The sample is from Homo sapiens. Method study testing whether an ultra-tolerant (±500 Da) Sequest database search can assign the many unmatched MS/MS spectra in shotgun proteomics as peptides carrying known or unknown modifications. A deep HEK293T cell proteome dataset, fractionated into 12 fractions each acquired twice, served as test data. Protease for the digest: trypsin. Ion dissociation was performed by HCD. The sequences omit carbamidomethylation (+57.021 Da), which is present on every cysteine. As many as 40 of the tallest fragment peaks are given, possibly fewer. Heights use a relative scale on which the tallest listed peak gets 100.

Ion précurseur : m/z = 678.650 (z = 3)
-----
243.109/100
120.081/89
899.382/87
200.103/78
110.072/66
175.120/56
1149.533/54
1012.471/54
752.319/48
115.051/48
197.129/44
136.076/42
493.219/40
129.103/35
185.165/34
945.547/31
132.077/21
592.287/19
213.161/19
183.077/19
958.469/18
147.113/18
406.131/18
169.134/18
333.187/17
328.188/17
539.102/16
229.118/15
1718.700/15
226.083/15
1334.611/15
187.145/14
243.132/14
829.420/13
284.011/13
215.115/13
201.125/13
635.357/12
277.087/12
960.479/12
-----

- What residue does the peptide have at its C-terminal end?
  The residue is arginine (R).

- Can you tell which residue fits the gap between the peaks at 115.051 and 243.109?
  Observed difference: 128.058. Matching residue: glutamine (Q). Residue mass: 128.059.

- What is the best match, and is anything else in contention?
  (carb)-AQLDQTGQHLFCVCGTR
Confidence in the match: very high, 99%

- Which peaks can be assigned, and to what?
  110.07 [immonium H]; 115.05 [b1]; 120.08 [immonium F]; 175.12 [y1]; 201.13 [internal LD-CO]; 215.12 [a2]; 226.08 [b2-NH3]; 229.12 [internal LD]; 243.11 [b2]; 333.19 [y3]; 493.22 [y4]; 592.29 [y5]; 752.32 [y6]; 899.38 [y7]; 1012.47 [y8]; 1149.53 [y9]; 1334.61 [y11]